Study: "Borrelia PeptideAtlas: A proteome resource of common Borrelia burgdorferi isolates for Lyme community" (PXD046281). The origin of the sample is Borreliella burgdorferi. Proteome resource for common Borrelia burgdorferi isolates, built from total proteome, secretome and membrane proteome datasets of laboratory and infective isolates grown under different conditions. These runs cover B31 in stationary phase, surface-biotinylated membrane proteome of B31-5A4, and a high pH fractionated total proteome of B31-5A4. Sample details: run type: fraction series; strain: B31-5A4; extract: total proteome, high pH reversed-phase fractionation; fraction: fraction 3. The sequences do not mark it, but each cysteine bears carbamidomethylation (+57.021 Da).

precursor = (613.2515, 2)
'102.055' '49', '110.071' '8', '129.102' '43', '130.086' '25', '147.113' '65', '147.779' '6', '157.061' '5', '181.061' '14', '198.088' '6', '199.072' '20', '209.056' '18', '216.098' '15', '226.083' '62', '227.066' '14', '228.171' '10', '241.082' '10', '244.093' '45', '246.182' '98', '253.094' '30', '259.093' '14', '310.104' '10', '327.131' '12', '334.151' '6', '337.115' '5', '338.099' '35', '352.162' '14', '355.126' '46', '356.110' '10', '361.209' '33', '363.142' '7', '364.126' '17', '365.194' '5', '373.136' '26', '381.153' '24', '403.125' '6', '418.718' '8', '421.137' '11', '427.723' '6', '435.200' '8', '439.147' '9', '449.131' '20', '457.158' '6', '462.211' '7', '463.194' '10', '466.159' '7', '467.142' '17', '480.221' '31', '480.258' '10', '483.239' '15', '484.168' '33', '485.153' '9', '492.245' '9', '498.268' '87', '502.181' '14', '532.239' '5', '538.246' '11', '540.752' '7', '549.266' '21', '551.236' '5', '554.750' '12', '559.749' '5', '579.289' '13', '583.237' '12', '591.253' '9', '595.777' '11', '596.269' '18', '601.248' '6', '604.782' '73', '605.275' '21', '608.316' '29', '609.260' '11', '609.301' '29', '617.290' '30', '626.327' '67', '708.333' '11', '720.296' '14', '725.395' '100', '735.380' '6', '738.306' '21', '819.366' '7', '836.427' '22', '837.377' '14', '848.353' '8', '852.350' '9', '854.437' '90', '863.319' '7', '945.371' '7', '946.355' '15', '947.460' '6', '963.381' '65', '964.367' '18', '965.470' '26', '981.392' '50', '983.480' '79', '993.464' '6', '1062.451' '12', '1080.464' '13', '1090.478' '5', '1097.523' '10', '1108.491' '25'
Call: no reliable match